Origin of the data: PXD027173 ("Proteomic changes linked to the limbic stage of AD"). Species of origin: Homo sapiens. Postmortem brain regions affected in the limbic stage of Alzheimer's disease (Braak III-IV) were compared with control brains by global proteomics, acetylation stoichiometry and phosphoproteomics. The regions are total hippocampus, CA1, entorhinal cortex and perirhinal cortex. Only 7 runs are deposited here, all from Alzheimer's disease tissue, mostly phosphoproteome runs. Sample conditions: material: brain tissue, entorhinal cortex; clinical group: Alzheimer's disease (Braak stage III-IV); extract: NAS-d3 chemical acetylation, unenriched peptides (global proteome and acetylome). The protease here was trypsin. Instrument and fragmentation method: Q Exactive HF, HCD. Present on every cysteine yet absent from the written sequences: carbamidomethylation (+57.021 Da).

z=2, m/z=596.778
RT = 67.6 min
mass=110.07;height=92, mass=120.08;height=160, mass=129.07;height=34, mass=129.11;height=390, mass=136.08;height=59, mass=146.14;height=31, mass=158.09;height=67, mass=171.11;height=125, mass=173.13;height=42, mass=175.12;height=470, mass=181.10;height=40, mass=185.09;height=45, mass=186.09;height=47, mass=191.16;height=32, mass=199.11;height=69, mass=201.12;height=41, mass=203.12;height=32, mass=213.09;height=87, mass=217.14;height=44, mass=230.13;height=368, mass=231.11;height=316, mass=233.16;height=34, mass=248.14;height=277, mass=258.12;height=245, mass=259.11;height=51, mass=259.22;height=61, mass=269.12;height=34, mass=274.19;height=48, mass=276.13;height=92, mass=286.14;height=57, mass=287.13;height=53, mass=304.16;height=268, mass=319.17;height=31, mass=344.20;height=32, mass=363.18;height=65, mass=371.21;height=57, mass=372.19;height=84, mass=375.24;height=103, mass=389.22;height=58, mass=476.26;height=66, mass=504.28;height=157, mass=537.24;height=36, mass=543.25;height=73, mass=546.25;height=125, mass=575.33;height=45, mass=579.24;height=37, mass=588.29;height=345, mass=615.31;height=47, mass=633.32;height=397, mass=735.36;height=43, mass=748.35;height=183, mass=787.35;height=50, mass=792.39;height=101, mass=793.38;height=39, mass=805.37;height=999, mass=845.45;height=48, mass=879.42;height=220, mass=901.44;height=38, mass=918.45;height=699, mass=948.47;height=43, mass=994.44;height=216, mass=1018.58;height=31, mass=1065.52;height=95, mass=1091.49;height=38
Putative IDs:
- TPDSGCVLGMR	0.99
Mods: only the fixed ones
Molecular formula: C47H81N15O17S2
Share of listed intensity explained: 21%
Backbone bonds with an ion: 9 of 10
Neutral mass: 1191.541 Da
Stretches of unproven order: G9-M10
Peaks accounted for: {"175.12": "y1 +R", "363.18": "y3 +GM", "476.26": "y4 +L", "575.33": "y5 +V", "735.36": "y6 +C", "792.39": "y7 +G", "879.42": "y8 +S", "994.44": "y9 +D", "1091.49": "y10 +P", "546.25": "y10++", "199.11": "b2 +TP", "158.09": "y1-NH3", "537.24": "y10-H2O++", "181.10": "b2-H2O", "171.11": "a2", "286.14": "a3"}